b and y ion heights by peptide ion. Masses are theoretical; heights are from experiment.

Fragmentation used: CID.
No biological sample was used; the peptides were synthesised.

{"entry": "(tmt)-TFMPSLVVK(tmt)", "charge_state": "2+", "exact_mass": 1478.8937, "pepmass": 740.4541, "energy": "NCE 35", "x": [871.581,609.327,478.286,376.276,475.344,1005.564,1002.622,574.413,1149.690,331.218,906.496,1104.632,687.497,774.529,793.412,575.349,706.380], "height": [100,68,41,26,26,18,17,15,14,13,12,12,6,6,6,5,1], "annotation": ["y6","b3","b2","y1","y2","b7","y7","y3","y8","b1","b6","b8","y4","y5","b5","y8(2+)","b4"]}

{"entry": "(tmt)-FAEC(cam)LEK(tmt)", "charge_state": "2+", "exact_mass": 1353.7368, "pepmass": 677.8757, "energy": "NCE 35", "x": [978.513,979.476,778.433,577.318,376.276,377.239,907.476,505.318,448.276,618.402,737.349,850.433], "height": [100,97,79,76,72,61,48,37,36,32,31,29], "annotation": ["y6","b6","y4","b3","y1","b1","y5","y2","b2","y3","b4","b5"]}

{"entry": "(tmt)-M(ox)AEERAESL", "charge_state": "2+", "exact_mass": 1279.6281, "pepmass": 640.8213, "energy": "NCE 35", "x": [704.357,577.285,575.315,531.758,904.437,706.328,431.718,377.206,1062.509,833.400,219.134,467.237,448.243,452.722,933.466], "height": [100,54,49,46,25,18,13,8,8,6,5,5,4,2,2], "annotation": ["y6","b3","y5","b7(2+)","y8","b4","b5(2+)","b1","b7","y7","y2","b6(2+)","b2","y8(2+)","b6"]}

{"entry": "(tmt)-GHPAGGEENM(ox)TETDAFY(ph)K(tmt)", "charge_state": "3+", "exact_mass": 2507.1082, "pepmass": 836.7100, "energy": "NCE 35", "x": [772.831,766.374,728.322,619.305,871.878,1053.486,945.412,1042.940,952.438,424.251,613.277,778.846,376.276,592.340,539.759,706.383,964.469,1066.927,1078.511,663.801,958.895,649.362,1182.528,1283.576,482.738,418.217,591.768,642.292,715.809,1225.547,287.192,521.303,930.384,994.413,419.209,476.723,527.246,383.691,1326.595,1455.637,1544.654,353.695,1111.469], "height": [100,65,54,50,39,39,35,35,32,30,30,28,22,19,18,16,16,13,13,11,10,9,8,8,7,6,6,6,6,6,5,5,4,4,3,3,3,2,2,2,2,1,1], "annotation": ["y10(2+)","y3","b12(2+)","y2","b15(2+)","y6","b16(2+)","y16(2+)","y5","b2","b10(2+)","b13(2+)","y1","b4","b9(2+)","b6","b8","b17(2+)","b9","b11(2+)","y14(2+)","b5","y7","y8","b8(2+)","b7(2+)","y7(2+)","y8(2+)","y9(2+)","b10","b1","b3","y13(2+)","y15(2+)","y4(2+)","y5(2+)","y6(2+)","y3(2+)","b11","b12","y10","b6(2+)","y17(2+)"]}

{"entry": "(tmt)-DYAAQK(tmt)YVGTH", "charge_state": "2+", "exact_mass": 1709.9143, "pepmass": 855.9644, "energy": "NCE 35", "x": [778.393,699.395,650.335,727.906,345.197,579.298,1555.852,933.536,1132.631,1203.668,683.869,1061.594,1135.651,1366.732,1397.783,576.278,1298.714,568.329,508.260,413.214,1454.804,602.338,257.124,314.146,566.819,531.301,467.271], "height": [100,62,41,40,23,19,17,16,13,13,10,10,10,10,10,9,9,8,7,6,5,4,3,3,3,2,1], "annotation": ["b5","b8(2+)","b4","b9(2+)","b1","b3","b10","y6","y8","y9","y10(2+)","y7","b6","y10","b8","y5","b7","b6(2+)","b2","y4","b9","y9(2+)","y2","y3","y8(2+)","y7(2+)","y6(2+)"]}

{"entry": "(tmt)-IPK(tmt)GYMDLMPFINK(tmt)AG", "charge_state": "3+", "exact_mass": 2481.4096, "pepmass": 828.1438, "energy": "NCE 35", "x": [632.362,754.424,975.582,688.904,1070.589,802.951,343.254,1219.707,618.377,731.461,876.485,1106.623,933.027,488.295,878.530,1507.842,504.334,509.328,574.849,733.391,990.049,797.565,1263.717,1334.734,1376.801,399.286,427.797,553.815], "height": [100,87,67,64,53,17,16,16,12,10,9,9,7,6,6,6,4,4,4,4,4,3,2,2,2,1,1,1], "annotation": ["b7(2+)","b9(2+)","y7","b8(2+)","y15(2+)","b10(2+)","b1","y9","y4","y5","b11(2+)","y8","b12(2+)","y7(2+)","y6","b9","y3","b5(2+)","b6(2+)","y11(2+)","b13(2+)","b3","b7","y10","b8","b3(2+)","b4(2+)","y8(2+)"]}

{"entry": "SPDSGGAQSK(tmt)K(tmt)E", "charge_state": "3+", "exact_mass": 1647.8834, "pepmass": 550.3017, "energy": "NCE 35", "x": [732.907,631.877,603.366,675.393,539.337,475.308,501.194,574.856,505.318,431.792,300.119,572.231,387.151,185.092,444.173,700.290,751.422,781.433,787.322], "height": [100,66,62,59,46,41,40,28,20,16,15,12,9,6,6,4,3,2,1], "annotation": ["y10(2+)","y8(2+)","y7(2+)","y9(2+)","y5(2+)","y4(2+)","b6","y6(2+)","y2","y3(2+)","b3","b7","b4","b2","b5","b8","b11(2+)","y11(2+)","b9"]}

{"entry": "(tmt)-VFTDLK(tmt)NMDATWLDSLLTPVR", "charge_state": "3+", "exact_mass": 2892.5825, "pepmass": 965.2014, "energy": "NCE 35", "x": [761.921,785.488,1371.763,1055.058,692.382,1101.611,1283.183,900.515,638.887,847.963,797.439,1013.599,1199.678,1098.574,1360.243,581.865,704.407,1209.649,1300.726,329.239,997.545,1211.658,1486.790,472.288,585.372,1045.069,1262.182,371.240,476.307,577.355,698.456,805.466,1155.116,1617.830,1731.873,941.003,1159.125,1162.724,1310.708,1522.834], "height": [100,45,42,35,32,27,27,11,10,10,9,9,9,8,8,6,6,6,6,5,5,5,5,4,4,4,4,3,3,3,3,3,3,3,3,1,1,1,1,1], "annotation": ["b9(2+)","y7","y12","b14(2+)","b4","y17(2+)","y20(2+)","y8","b7(2+)","b11(2+)","b10(2+)","y9","y10","b15(2+)","b20(2+)","b6(2+)","b8(2+)","y19(2+)","y11","b1","b13(2+)","b17(2+)","y13","y4","y5","y16(2+)","b18(2+)","y3","b2","b3","y6","b5","b16(2+)","y14","y15","b12(2+)","y18(2+)","b6","b19(2+)","b9"]}

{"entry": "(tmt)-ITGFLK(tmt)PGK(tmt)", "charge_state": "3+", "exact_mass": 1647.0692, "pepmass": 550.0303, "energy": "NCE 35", "x": [530.350,559.871,653.418,444.302,602.895,343.254,761.476,376.276,648.392,501.323,500.850,574.384,433.297,636.908,188.642,887.608,1118.734,608.397,1147.760], "height": [100,80,45,22,21,19,14,12,11,9,8,7,4,4,3,3,3,1,1], "annotation": ["y3","b6(2+)","y8(2+)","b2","y7(2+)","b1","b5","y1","b4","b3","y5(2+)","y6(2+)","y2","b8(2+)","y1(2+)","y4","b6","b7(2+)","y6"]}

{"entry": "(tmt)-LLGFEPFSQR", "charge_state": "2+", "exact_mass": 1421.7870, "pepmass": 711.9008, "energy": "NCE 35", "x": [789.471,634.331,967.463,1080.547,343.254,456.338,513.360,660.428,1033.592,910.442,763.373,1248.683,1120.624,390.210,886.524,303.178,455.725,537.278], "height": [100,95,48,45,31,24,19,18,13,10,9,7,5,3,2,1,1,1], "annotation": ["b5","y5","y8","y9","b1","b2","b3","b4","b7","y7","y6","b9","b8","y3","b6","y2","y7(2+)","y4"]}

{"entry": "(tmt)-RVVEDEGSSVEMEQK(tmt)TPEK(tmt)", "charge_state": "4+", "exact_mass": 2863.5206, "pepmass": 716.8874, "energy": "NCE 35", "x": [414.742,594.871,602.371,902.933,789.434,838.968,659.393,703.419,1019.032,708.862,479.264,530.842,724.913,882.484,954.511,644.341,376.276,774.382,830.425,357.229,507.775,551.291,721.377,1076.546,828.478,526.625,636.676,1132.086,1188.606,505.318,584.408,1014.542,301.689,679.691,617.669,926.000,957.520,1287.674,1416.717,292.708,352.213,386.271,439.931,485.340,588.659,594.807,761.047,787.410,794.070,1060.677,1081.562,1101.574,243.174,483.611,1676.929], "height": [100,71,65,61,60,42,36,28,28,27,22,21,21,19,19,17,15,12,12,10,10,10,8,8,7,6,6,6,6,5,5,5,4,4,3,3,3,3,3,2,2,2,2,2,2,2,2,2,2,2,2,2,1,1,1], "annotation": ["b5(2+)","y6(2+)","y3","b14(2+)","y9(2+)","y10(2+)","y7(2+)","y4","y14(2+)","b11(2+)","b6(2+)","y5(2+)","y8(2+)","y11(2+)","y13(2+)","b10(2+)","y1","b12(2+)","b18(3+)","b4(2+)","b7(2+)","b8(2+)","b15(3+)","y15(2+)","b5","y9(3+)","y13(3+)","b16(2+)","b9","y2","b3","b7","y3(2+)","y14(3+)","y12(3+)","y12(2+)","b6","b10","b11","b3(2+)","y4(2+)","b1","y7(3+)","b2","y11(3+)","b9(2+)","y16(3+)","b17(3+)","y17(3+)","y5","b15(2+)","b8","b2(2+)","y8(3+)","y10"]}

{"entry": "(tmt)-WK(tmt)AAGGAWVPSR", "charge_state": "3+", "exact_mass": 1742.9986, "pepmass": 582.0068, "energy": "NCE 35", "x": [644.352,693.408,550.834,664.885,458.272,829.432,422.776,387.257,359.204,515.316,785.451,486.805,900.469,971.506,416.250,772.410,972.603,175.119,773.507,715.389,1100.662,386.709,1286.741], "height": [100,82,38,34,32,21,19,17,14,14,13,10,9,8,6,6,5,4,4,3,3,1,1], "annotation": ["y5","b9(2+)","b7(2+)","y11(2+)","y4","y8","b3(2+)","b2(2+)","y3","b6(2+)","b11(2+)","b5(2+)","y9","y10","b1","y7","b5","y1","b2","y6","b7","y7(2+)","b8"]}

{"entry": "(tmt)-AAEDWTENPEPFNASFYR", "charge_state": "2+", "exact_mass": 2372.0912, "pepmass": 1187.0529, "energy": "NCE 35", "x": [616.314,1001.484,1227.579,1146.526,1757.792,1372.622,1032.484,1341.622,802.393,903.441,1571.713,501.287,1470.665,572.283,1872.819,1130.526,372.244,643.320,1243.579,757.363,904.431,1801.823,1730.786,1616.743,1888.855,485.251], "height": [100,91,83,71,54,43,42,41,19,18,15,12,12,9,8,7,5,5,5,4,4,4,3,2,2,1], "annotation": ["b4","y8","y10","b8","y14","b10","b7","y11","b5","b6","y13","b3","y12","y4","y15","y9","b2","y5","b9","y6","y7","b14","b13","b12","b15","y3"]}